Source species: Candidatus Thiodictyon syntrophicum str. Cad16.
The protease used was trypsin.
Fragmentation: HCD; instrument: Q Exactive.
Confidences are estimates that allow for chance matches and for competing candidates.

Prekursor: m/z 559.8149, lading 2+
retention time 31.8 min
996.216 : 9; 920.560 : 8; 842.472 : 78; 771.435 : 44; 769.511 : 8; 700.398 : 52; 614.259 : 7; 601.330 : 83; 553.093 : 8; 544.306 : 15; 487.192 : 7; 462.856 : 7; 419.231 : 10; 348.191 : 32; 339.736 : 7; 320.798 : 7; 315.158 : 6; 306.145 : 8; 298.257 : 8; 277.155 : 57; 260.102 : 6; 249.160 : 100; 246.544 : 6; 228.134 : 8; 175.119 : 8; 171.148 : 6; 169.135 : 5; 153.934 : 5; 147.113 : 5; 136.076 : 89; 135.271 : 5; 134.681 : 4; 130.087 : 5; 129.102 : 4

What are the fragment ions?
147.113 (y1 +K), 544.306 (y6), 601.330 (y7 +G), 700.398 (y8 +V), 771.435 (y9 +A), 842.472 (y10 +A), 277.155 (b2 +LY), 348.191 (b3 +A), 419.231 (b4 +A), 129.102 (y1-H2O), 130.087 (y1-NH3), 249.160 (a2), 228.134 (internal-AVG), 306.145 (internal-YAA), 136.076 (imm. Y)

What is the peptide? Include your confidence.
1. LYAAVGPSAAAK (high)

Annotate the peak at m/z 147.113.
Assignment for m/z 147.113: y1, i.e. the last residue (K), charge 1+.

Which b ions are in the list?
b2, b3 and b4.

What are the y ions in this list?
y1, y6, y7, y8, y9 and y10.

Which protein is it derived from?
histidine kinase (THSYN_01425, A0A2K8U2D5), residues 274 to 285.